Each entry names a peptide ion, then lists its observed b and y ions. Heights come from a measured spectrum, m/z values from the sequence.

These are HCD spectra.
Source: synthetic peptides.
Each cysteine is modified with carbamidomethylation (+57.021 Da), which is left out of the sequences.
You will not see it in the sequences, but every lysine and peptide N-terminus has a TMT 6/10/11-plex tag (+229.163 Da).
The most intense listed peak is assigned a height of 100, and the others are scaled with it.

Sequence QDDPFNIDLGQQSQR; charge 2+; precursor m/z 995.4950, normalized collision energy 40
1. mz:175.1190 ab:27 [y1]
2. mz:303.1775 ab:5 [y2]
3. mz:358.2288 ab:25 [b1]
4. mz:390.2096 ab:7 [y3]
5. mz:473.2557 ab:52 [b2]
6. mz:518.2681 ab:5 [y4]
7. mz:588.2827 ab:100 [b3]
8. mz:646.3267 ab:3 [y5]
9. mz:685.3354 ab:6 [b4]
10. mz:703.3482 ab:11 [y6]
11. mz:816.4323 ab:67 [y7]
12. mz:832.4039 ab:5 [b5]
13. mz:931.4592 ab:10 [y8]
14. mz:946.4468 ab:17 [b6]
15. mz:1044.5432 ab:5 [y9]
16. mz:1059.5309 ab:3 [b7]
17. mz:1158.5862 ab:5 [y10]
18. mz:1174.5577 ab:11 [b8]
19. mz:1287.6418 ab:2 [b9]
20. mz:1305.6545 ab:3 [y11]
21. mz:1344.6633 ab:2 [b10]
22. mz:1402.7074 ab:45 [y12]
23. mz:1517.7343 ab:2 [y13]

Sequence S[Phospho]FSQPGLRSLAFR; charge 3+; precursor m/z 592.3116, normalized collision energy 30
1. mz:175.1190 ab:75 [y1]
2. mz:322.1874 ab:11 [y2]
3. mz:375.2245 ab:4 [y6 2+]
4. mz:393.2245 ab:10 [y3]
5. mz:397.1686 ab:37 [b1]
6. mz:506.3085 ab:12 [y4]
7. mz:508.8036 ab:100 [y9 2+]
8. mz:572.8329 ab:21 [y10 2+]
9. mz:616.3489 ab:22 [y11 2+]
10. mz:631.2690 ab:5 [b3]
11. mz:689.8831 ab:43 [y12 2+]
12. mz:727.3737 ab:17 [b11 2+]
13. mz:759.3276 ab:21 [b4]
14. mz:800.9080 ab:17 [b12 2+]

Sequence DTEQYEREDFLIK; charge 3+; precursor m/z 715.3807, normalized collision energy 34
1. mz:345.1971 ab:17 [b1]
2. mz:376.2757 ab:37 [y1]
3. mz:446.2448 ab:3 [b2]
4. mz:489.3598 ab:26 [y2]
5. mz:575.2874 ab:8 [b3]
6. mz:575.3451 ab:11 [y7 2+]
7. mz:576.2802 ab:12 [b7 2+]
8. mz:602.4438 ab:13 [y3]
9. mz:639.8664 ab:2 [y8 2+]
10. mz:640.8015 ab:4 [b8 2+]
11. mz:698.3149 ab:100 [b9 2+]
12. mz:703.3460 ab:17 [b4]
13. mz:749.5123 ab:40 [y4]
14. mz:771.8491 ab:7 [b10 2+]
15. mz:785.4274 ab:9 [y10 2+]
16. mz:828.3912 ab:9 [b11 2+]
17. mz:849.9487 ab:3 [y11 2+]
18. mz:864.5392 ab:7 [y5]
19. mz:866.4093 ab:7 [b5]
20. mz:884.9332 ab:7 [b12 2+]
21. mz:900.4725 ab:11 [y12 2+]